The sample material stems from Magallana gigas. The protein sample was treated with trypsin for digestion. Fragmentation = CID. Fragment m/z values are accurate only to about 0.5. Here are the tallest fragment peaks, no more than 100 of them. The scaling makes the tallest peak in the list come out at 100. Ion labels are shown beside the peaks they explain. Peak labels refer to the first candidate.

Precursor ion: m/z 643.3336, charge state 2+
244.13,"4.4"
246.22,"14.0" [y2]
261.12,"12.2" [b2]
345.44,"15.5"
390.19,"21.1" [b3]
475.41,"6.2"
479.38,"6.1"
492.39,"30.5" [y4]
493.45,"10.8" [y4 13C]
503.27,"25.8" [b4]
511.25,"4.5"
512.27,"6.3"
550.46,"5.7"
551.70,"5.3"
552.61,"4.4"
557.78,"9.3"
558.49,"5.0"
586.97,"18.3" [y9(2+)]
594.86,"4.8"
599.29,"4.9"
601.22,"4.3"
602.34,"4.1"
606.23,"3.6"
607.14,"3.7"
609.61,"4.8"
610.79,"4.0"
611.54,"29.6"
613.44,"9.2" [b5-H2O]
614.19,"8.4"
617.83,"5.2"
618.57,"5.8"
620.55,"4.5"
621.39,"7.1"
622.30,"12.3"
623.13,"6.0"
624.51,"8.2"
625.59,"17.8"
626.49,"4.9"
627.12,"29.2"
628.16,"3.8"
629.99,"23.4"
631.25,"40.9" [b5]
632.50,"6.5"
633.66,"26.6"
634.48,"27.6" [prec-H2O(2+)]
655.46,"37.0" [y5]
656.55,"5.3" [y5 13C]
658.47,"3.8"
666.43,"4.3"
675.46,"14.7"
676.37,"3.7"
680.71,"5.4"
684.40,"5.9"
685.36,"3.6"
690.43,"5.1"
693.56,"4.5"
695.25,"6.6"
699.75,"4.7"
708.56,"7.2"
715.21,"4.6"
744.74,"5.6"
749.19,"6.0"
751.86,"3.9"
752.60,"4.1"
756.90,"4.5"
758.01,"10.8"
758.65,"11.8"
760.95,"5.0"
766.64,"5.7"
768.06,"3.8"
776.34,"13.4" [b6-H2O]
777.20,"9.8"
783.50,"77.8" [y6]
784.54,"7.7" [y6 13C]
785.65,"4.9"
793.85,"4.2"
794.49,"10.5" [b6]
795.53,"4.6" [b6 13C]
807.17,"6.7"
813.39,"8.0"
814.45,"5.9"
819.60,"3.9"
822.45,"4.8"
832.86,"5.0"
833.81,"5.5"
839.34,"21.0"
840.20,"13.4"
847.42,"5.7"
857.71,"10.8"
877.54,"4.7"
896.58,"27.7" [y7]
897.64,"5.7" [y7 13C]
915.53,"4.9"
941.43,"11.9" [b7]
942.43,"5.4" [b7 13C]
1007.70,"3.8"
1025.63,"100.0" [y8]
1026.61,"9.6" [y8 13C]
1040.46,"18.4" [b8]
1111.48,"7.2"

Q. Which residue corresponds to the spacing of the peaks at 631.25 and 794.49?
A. Subtraction gives 163.24, which matches the residue mass of tyrosine (Y) (163.06).

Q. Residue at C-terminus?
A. Arginine, R.

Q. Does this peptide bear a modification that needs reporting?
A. Yes. Modification list: oxidation on M2.

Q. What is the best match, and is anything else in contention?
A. LM[+15.9949]EIQYFVAR
Est. probability: 99%
Next best: none in contention

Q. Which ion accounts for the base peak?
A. m/z 1025.63: y8, the last 8 residues (EIQYFVAR), charge 1+.

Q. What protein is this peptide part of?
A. Golgi apparatus protein 1 (A0A8W8K097), residues 527 to 536 (not unique: other genes encoding it, 2).

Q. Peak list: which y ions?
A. y2, y4, y5, y6, y7, y8 and y9.

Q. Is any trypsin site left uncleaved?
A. The peptide contains none.